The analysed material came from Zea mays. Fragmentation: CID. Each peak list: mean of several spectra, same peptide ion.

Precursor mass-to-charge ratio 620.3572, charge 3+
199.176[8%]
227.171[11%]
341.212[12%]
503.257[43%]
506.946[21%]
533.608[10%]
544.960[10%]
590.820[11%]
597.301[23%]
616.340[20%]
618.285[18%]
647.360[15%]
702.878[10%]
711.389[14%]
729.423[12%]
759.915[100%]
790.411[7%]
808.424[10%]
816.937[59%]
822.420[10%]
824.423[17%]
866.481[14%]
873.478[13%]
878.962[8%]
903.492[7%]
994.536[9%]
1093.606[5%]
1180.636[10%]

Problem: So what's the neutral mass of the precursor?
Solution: Neutral mass = 3 × (m/z − 1.00728) = 1858.050 Da.

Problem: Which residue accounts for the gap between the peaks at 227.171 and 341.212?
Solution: The gap comes to 114.041. The residue that fits is asparagine (N), residue mass 114.043.

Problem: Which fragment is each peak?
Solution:
| m/z | ion |
|---|---|
| 503.26 | y4+ |
| 616.34 | y5+ |
| 729.42 | y6+ |
| 866.48 | y7+ |
| 994.54 | y8+ |
| 1093.61 | y9+ |
| 1180.64 | y10+ |
| 590.82 | y10++ |
| 647.36 | y11++ |
| 711.39 | y12++ |
| 759.92 | y13++ |
| 506.95 | y13+++ |
| 816.94 | y14++ |
| 544.96 | y14+++ |
| 873.48 | y15++ |
| 227.17 | b2+ |
| 341.21 | b3+ |
| 702.88 | y12-NH3++ |
| 808.42 | y14-NH3++ |
| 199.18 | a2+ |

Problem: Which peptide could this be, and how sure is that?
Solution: ILNPQLSVQHILPC(+57.02)VK (99%)